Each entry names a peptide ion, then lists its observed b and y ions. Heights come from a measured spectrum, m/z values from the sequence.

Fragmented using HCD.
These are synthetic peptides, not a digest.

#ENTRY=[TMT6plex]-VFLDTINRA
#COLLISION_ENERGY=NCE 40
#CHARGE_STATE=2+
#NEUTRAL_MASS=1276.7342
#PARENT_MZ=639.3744
m/e	int	ion
246.156	16	y2
329.239	96	b1
360.199	11	y3
473.283	7	y4
476.307	46	b2
574.331	100	y5
589.391	20	b3
689.358	10	y6
704.418	71	b4
802.442	4	y7
805.466	26	b5
918.550	3	b6
949.510	10	y8
1032.593	6	b7

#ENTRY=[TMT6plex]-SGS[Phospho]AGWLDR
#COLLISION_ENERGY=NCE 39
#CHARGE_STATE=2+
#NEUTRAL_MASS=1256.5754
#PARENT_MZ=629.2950
m/e	int	ion
175.119	90	y1
290.146	6	y2
317.202	12	b1
374.224	8	b2
403.230	5	y3
589.309	100	y4
646.331	6	y5
669.281	4	b5
717.368	8	y6

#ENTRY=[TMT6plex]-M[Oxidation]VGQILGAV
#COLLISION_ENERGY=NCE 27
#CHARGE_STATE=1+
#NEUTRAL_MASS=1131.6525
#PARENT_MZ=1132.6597
m/e	int	ion
359.229	2	y4
377.206	27	b1
472.313	2	y5
476.274	28	b2
533.295	11	b3
661.354	50	b4
756.461	7	y8
774.438	92	b5
887.522	100	b6
944.544	34	b7
1015.581	58	b8

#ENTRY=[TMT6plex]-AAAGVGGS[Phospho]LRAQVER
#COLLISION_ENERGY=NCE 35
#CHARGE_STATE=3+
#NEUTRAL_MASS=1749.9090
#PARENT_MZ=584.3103
m/e	int	ion
175.119	100	y1
301.207	16	b1
304.162	5	y2
372.244	11	b2
379.717	13	y6 2+
403.230	6	y3
436.259	84	y7 2+
443.282	14	b3
500.303	69	b4
531.289	8	y4
599.371	32	b5
602.326	36	y5
656.393	12	b6
713.414	12	b7
788.906	8	b14 2+

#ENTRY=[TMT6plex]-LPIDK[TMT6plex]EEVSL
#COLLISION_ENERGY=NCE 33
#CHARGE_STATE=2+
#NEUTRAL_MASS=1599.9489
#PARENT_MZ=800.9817
m/e	int	ion
219.134	2	y2
318.202	1	y3
343.254	100	b1
440.307	2	b2
513.342	4	b5 2+
553.391	4	b3
577.863	9	b6 2+
629.858	8	y9 2+
642.384	42	b7 2+
668.418	26	b4
691.918	37	b8 2+
735.434	18	b9 2+
933.545	21	y6
1048.572	4	y7
1161.656	2	y8
1258.709	52	y9

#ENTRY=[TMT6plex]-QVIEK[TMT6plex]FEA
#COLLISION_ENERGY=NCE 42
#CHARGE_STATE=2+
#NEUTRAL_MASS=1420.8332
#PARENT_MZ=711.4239
m/e	int	ion
358.229	100	b1
426.737	3	y5 2+
457.297	73	b2
528.845	17	b5 2+
570.381	37	b3
602.379	6	b6 2+
666.900	14	b7 2+
699.424	38	b4
723.424	27	y4
852.466	24	y5
965.551	15	y6
1064.619	15	y7

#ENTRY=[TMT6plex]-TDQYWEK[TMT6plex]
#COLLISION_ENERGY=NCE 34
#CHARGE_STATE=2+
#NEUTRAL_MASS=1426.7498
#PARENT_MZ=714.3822
m/e	int	ion
331.218	26	b1
376.276	64	y1
446.245	100	b2
505.318	28	y2
574.303	29	b3
691.398	29	y3
737.367	21	b4
854.461	10	y4
923.446	8	b5
982.520	12	y5
1052.489	9	b6
1097.547	5	y6